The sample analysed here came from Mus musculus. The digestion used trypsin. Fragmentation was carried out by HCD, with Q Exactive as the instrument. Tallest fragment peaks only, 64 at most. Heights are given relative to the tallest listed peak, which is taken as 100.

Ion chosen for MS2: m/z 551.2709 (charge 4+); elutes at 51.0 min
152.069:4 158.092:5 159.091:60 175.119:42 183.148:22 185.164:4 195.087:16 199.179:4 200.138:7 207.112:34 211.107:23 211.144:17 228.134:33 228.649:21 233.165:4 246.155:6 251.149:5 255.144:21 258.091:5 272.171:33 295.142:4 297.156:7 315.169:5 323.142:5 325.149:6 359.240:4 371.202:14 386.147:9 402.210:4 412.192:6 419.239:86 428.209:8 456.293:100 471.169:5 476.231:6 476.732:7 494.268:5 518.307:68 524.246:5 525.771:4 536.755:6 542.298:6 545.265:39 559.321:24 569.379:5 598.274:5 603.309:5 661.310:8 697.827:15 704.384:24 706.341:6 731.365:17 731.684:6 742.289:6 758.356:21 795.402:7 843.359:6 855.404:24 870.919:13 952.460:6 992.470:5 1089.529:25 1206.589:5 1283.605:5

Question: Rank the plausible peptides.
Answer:
1. VQSFSK(gg)QGHPC(cam)QWVFPR - 0.99

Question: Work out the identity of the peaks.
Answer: 175.119 y1, 272.171 y2, 419.239 y3, 518.307 y4, 704.384 y5, 992.470 y7, 1089.529 y8, 545.265 y8++, 1283.605 y10, 706.341 y11++, 870.919 y13++, 228.134 b2, 315.169 b3, 158.092 y1-NH3, 255.144 y2-NH3, 402.210 y3-NH3, 251.149 y4-NH3++, 536.755 y8-NH3++, 697.827 y11-NH3++, 211.107 b2-NH3, 297.156 b3-H2O, 200.138 a2, 195.087 int GH, 258.091 int PC(cam), 371.202 int K(gg)Q, 386.147 int PC(cam)Q, 159.091 imm W

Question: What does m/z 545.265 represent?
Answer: For m/z 545.265, the assignment is y8++: the last 8 residues (PCQWVFPR), charge 2+.

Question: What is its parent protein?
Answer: E3 ubiquitin-protein ligase RNF213 (Rnf213, E9Q555), residues 4241 to 4257.